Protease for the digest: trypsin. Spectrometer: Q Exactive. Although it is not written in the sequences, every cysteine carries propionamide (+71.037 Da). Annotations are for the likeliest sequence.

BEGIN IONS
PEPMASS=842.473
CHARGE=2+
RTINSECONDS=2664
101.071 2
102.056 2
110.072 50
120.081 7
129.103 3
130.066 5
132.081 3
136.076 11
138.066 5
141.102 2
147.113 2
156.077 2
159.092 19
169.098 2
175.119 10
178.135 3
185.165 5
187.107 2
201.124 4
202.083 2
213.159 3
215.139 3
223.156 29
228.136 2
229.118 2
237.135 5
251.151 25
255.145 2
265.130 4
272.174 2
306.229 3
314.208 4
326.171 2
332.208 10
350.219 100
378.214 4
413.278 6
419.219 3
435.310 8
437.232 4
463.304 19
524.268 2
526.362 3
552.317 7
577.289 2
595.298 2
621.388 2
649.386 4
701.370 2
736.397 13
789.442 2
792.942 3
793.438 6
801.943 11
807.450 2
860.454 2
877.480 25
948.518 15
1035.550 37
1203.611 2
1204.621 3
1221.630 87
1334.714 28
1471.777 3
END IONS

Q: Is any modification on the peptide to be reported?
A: Nope.

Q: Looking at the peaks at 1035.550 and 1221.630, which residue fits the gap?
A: The peaks are 186.080 apart, matching tryptophan (W) with residue mass 186.079.

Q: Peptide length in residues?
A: A total of 14 residues.

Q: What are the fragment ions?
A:
y1 +R 175.119
y4 +YLT 552.317
y7 +PVE 877.480
y8 +A 948.518
y9 +S 1035.550
y10 +W 1221.630
y11 +I 1334.714
y12 +H 1471.777
y12(2+) 736.397
b2 +LV 213.159
b3 +H 350.219
b4 +I 463.304
b5 +W 649.386
b7 +SA 807.450
y7-NH3 860.454
y10-H2O 1203.611
b3-H2O 332.208
b7-H2O 789.442
a2 185.165
a4 435.310
a5 621.388
internal AP-CO 141.102
internal AP 169.098
internal VE-CO 201.124
internal LT 215.139
internal HI-CO 223.156
internal VE 229.118
internal VH 237.135
internal HI 251.151
internal PVE 326.171
internal HIW 437.232
imm E 102.056
imm H 110.072
imm Y 136.076
imm W 159.092

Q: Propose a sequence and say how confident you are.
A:
  LVHIWSAPVEYLTR, 90%

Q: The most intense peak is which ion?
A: It is b3 at m/z 350.219: the first 3 residues (LVH), charge 1+.

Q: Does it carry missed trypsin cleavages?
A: Zero.

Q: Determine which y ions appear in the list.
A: y1, y4, y7, y8, y9, y10, y11 and y12.